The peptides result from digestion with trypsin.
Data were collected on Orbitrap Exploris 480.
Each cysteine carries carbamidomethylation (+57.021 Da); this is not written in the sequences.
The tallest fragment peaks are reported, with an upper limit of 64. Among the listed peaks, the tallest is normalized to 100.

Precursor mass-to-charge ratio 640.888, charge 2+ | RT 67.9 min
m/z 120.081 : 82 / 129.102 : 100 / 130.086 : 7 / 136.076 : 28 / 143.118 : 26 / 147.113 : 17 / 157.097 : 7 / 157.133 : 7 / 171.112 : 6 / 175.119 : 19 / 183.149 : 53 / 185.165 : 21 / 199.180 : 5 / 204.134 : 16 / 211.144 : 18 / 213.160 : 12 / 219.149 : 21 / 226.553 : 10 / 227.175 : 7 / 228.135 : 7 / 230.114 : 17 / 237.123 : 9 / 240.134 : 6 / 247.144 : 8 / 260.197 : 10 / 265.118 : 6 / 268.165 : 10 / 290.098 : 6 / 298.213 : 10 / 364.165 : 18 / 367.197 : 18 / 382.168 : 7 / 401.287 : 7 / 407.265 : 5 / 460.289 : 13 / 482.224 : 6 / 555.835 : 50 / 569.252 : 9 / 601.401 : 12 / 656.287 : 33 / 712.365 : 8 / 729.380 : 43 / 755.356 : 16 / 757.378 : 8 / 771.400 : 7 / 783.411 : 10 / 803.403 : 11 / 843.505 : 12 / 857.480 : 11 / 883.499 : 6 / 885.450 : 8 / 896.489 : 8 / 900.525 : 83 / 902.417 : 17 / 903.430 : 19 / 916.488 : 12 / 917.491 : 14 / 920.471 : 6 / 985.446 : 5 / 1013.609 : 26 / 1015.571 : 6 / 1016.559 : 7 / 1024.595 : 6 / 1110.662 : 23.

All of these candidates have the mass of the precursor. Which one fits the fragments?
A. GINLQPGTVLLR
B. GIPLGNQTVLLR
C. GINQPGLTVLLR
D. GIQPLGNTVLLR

Option B. Tally of matched b and y ions: 6 for A, 10 for B, 6 for C and 6 for D.

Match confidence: confident, 99%
Assignments:
900.525 → y8
555.835 → y10++
1013.609 → y9
143.118 → a2
1110.662 → y10
175.119 → y1
843.505 → y7
601.401 → y5
268.165 → b3
401.287 → y3
883.499 → y8-NH3
171.112 → b2